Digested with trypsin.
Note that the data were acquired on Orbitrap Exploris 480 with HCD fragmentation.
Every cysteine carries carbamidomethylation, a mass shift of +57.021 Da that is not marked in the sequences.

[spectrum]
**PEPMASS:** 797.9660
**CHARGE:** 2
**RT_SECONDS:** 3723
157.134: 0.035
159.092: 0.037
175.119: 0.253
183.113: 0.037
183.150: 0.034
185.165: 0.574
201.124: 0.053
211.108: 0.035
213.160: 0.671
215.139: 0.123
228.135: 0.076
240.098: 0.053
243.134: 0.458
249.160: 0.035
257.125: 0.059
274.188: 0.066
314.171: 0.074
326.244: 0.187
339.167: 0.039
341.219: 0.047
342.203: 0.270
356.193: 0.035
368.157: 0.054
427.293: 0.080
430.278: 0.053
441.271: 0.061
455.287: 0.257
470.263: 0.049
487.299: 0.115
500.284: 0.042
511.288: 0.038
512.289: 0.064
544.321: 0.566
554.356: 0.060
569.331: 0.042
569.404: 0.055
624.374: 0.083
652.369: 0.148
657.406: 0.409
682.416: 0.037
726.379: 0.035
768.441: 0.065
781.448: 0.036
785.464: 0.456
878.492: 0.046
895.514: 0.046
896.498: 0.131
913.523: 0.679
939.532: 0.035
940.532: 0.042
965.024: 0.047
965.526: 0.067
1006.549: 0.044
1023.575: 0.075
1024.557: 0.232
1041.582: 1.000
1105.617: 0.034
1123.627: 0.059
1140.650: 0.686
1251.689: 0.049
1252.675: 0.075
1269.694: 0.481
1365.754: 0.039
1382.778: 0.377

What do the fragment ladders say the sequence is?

The precursor's neutral mass is 1593.917 Da, given m/z 797.9660 and charge 2+.

y-ion series, C-terminus onward, starting at 19.018 (water plus a proton):
y1 175.119: +156.101 = R
y2 274.188: +99.069 = V
y? 430.278: +156.090 = perhaps R, or G + V (order unknown)
y? 487.299: +57.021 = G
y? 544.321: +57.022 = G
y? 657.406: +113.085 = L/I
y? 785.464: +128.058 = Q
y? 913.523: +128.059 = Q
y? 1041.582: +128.059 = Q
y? 1140.650: +99.068 = V
y? 1269.694: +129.044 = E
y? 1382.778: +113.084 = L/I
Mass difference, last y ion to MH+: 212.15 = perhaps L/I + V (order unknown)

b ladder, starting at 1.007 for a proton, read from the N-terminus:
b2 213.160: +212.153 = perhaps L/I + V (order unknown)
b3 326.244: +113.084 = L/I
b4 455.287: +129.043 = E
b5 554.356: +99.069 = V
b6 682.416: +128.060 = Q

Result: {212.153}LEVQQQLGG{156.090}VR, incomplete where a mass is shown. Mass does not tell L from I, so L stands for either.

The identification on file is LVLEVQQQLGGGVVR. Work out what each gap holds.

LV weighs 212.152, for the gap of 212.153.
GV weighs 156.090, for the gap of 156.090.
Calculated mass 1593.920 Da; observed 1593.917 Da.

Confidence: confident
Fragment assignments: 175.119 = y1 | 185.165 = a2 | 213.160 = b2 | 215.139 = int(LE-CO) | 228.135 = int(VQ) | 243.134 = int(LE) | 257.125 = int(QQ) | 274.188 = y2 | 326.244 = b3 | 342.203 = int(VLE) | 356.193 = int(VQQ) | 427.293 = a4 | 430.278 = y4 | 441.271 = int(VLEV) | 455.287 = b4 | 470.263 = int(LEVQ) | 487.299 = y5 | 544.321 = y6 | 554.356 = b5 | 657.406 = y7 | 682.416 = b6 | 768.441 = y8-NH3 | 785.464 = y8 | 896.498 = y9-NH3 | 913.523 = y9 | 1024.557 = y10-NH3 | 1041.582 = y10 | 1123.627 = y11-NH3 | 1140.650 = y11 | 1251.689 = y12-H2O | 1252.675 = y12-NH3 | 1269.694 = y12 | 1365.754 = y13-NH3 | 1382.778 = y13